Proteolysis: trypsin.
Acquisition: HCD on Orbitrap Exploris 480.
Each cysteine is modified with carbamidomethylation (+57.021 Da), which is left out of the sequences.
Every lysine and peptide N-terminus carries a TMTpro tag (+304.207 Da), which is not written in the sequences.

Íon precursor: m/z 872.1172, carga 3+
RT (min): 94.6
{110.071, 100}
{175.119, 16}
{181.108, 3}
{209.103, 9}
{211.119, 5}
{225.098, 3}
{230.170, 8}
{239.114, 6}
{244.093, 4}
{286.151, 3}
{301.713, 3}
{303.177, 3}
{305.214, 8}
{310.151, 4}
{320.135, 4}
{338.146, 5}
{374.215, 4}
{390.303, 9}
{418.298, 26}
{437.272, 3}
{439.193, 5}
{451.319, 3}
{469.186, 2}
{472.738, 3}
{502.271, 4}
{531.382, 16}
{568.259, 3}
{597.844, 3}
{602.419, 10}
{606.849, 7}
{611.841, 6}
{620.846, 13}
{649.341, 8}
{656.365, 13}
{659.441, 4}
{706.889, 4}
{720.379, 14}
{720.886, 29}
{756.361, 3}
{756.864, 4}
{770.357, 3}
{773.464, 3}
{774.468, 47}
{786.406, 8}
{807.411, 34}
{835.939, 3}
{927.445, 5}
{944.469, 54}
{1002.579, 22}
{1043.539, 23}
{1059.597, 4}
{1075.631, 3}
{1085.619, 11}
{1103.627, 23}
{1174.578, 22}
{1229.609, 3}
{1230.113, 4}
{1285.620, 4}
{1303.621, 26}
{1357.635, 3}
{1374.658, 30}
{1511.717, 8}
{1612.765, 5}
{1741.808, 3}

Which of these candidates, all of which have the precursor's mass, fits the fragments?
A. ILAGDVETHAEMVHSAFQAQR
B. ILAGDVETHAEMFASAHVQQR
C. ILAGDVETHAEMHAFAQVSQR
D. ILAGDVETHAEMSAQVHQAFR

It's A: ILAGDVETHAEMVHSAFQAQR.

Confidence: 0.99
Ions assigned: y1 = 175.12 | y2 = 303.18 | y3 = 374.22 | y4 = 502.27 | y5 = 649.34 | y6 = 720.38 | y7 = 807.41 | y8 = 944.47 | y8^2 = 472.74 | y9 = 1043.54 | y10 = 1174.58 | y11 = 1303.62 | y12 = 1374.66 | y13 = 1511.72 | y13^2 = 756.36 | y14 = 1612.77 | y15 = 1741.81 | b1 = 418.30 | b2 = 531.38 | b3 = 602.42 | b4 = 659.44 | b5 = 774.47 | b7 = 1002.58 | b8 = 1103.63 | b9^2 = 620.85 | b10^2 = 656.37 | b11^2 = 720.89 | b12^2 = 786.41 | b13^2 = 835.94 | y2-NH3 = 286.15 | y8-NH3 = 927.45 | y11-H2O = 1285.62 | y12-NH3 = 1357.64 | b8-H2O = 1085.62 | b9-H2O^2 = 611.84 | a1 = 390.30 | a8 = 1075.63 | internal HA-CO = 181.11 | internal HA = 209.10 | internal TH-CO = 211.12 | internal HS = 225.10 | internal TH = 239.11 | internal AGD = 244.09 | internal THA = 310.15 | internal HAE-H2O = 320.14 | internal HAE = 338.15 | internal ETHA = 439.19 | internal HAEM = 469.19 | immonium H = 110.07 | tag ion = 305.21 | y13^2 isotope = 756.86